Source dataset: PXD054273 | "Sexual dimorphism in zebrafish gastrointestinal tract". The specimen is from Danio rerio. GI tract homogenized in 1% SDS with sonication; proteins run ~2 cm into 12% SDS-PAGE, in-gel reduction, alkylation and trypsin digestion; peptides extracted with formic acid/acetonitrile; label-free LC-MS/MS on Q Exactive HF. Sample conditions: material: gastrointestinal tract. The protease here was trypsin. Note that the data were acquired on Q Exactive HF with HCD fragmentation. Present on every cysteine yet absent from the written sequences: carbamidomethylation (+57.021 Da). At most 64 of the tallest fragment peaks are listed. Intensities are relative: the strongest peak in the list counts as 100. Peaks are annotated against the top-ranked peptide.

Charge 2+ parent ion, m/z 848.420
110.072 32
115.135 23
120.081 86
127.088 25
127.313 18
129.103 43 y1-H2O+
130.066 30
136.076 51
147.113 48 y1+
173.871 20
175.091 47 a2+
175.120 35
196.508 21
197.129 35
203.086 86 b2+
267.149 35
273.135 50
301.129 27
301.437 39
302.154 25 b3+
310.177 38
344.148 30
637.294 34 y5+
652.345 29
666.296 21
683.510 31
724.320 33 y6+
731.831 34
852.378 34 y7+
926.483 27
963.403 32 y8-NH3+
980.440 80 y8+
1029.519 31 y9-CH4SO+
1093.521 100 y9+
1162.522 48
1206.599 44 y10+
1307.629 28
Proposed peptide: AMVSTILQQSDM[+15.9949]EVK
Chance of being right: 0.99
Formula: C70H122N18O26S2 | Intensity explained: 44% | Cleavages seen: 9 of 14 | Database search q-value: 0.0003 | Observed mass: 1694.825 Da | Specificity: one end was not made by the enzyme